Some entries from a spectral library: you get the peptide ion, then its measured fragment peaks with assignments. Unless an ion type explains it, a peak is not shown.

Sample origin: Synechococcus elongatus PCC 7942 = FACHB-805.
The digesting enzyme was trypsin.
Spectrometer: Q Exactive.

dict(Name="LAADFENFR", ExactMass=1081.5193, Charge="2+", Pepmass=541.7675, peakList=[(102.055, 2, "immonium E"), (115.087, 4, "internal AA-CO"), (120.081, 100, "immonium F"), (143.082, 4, "internal AA"), (157.133, 32, "a2+"), (158.092, 4, "y1-NH3+"), (175.119, 14, "y1+"), (185.128, 22, "b2+"), (249.123, 4, "internal FE-CO"), (256.165, 2, "b3+"), (258.108, 2, "internal AAD"), (277.118, 10, "internal FE"), (305.160, 3, "y2-NH3+"), (322.187, 4, "y2+"), (334.140, 1, "internal ADF"), (436.230, 8, "y3+"), (565.273, 6, "y4+"), (712.341, 22, "y5+"), (827.367, 11, "y6+"), (898.404, 22, "y7+"), (969.440, 11, "y8+")])
Assignment confidence: 0.99

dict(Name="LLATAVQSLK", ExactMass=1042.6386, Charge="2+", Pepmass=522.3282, peakList=[(101.071, 6, "immonium Q"), (129.102, 9, "y1-H2O+"), (130.087, 5, "y1-NH3+"), (143.118, 6, "internal AV-CO"), (145.097, 5, "internal AT-CO"), (147.113, 11, "y1+"), (155.081, 6, "internal AT-H2O"), (157.133, 5, "internal LA-CO"), (171.113, 5, "internal AV"), (173.092, 11, "internal AT"), (173.128, 12, "internal SL-CO"), (183.113, 10, "internal SL-H2O"), (185.128, 5, "internal LA"), (198.087, 3, "internal QS-H2O"), (199.180, 100, "a2+"), (201.123, 8, "internal SL"), (216.098, 5, "internal QS"), (226.118, 12, "internal ATA-H2O"), (227.175, 41, "b2+"), (228.134, 8, "internal VQ"), (244.129, 6, "internal ATA"), (254.149, 3, "internal TAV-H2O"), (260.197, 5, "y2+"), (272.160, 3, "internal TAV"), (298.212, 3, "b3+"), (299.171, 3, "internal AVQ"), (315.165, 3, "internal VQS"), (343.197, 8, "internal ATAV"), (347.228, 15, "y3+"), (386.203, 3, "internal AVQS"), (457.277, 6, "y4-H2O+"), (458.259, 8, "y4-NH3+"), (475.287, 14, "y4+"), (574.356, 13, "y5+"), (645.393, 13, "y6+"), (746.440, 16, "y7+"), (799.467, 5, "y8-H2O+"), (817.477, 41, "y8+"), (930.556, 6, "y9+")])
Assignment confidence: 0.99